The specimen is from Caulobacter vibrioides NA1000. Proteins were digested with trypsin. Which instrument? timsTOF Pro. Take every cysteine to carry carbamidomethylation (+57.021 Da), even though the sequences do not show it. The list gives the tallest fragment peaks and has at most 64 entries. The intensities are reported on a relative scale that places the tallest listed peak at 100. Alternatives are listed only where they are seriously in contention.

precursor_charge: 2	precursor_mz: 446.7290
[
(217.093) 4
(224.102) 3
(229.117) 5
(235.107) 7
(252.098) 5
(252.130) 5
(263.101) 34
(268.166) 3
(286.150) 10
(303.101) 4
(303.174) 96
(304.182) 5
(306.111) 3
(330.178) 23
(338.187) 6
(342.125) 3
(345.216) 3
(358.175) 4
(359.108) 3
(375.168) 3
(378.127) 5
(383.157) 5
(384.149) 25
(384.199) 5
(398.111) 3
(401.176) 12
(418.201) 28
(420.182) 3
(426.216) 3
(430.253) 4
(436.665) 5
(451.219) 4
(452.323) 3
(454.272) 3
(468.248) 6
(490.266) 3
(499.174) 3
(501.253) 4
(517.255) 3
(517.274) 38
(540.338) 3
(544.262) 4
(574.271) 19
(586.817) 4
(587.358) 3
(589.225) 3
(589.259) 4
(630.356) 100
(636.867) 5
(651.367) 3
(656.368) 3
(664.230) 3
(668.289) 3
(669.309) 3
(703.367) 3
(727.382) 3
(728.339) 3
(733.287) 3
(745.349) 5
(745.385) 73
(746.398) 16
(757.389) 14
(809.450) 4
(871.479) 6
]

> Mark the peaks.
  303.174 y2
  418.201 y3
  517.274 y4
  630.356 y5
  745.385 y6
  263.101 b2
  286.150 y2-NH3
  401.176 y3-NH3
  727.382 y6-H2O
  358.175 b3-H2O
  235.107 a2
  229.117 internal-DL

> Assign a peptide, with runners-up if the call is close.
FDLVDQR 99%

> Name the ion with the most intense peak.
m/z 630.356 is labelled y5, which refers to the last 5 residues (LVDQR), charge 1+.

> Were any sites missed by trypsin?
Zero.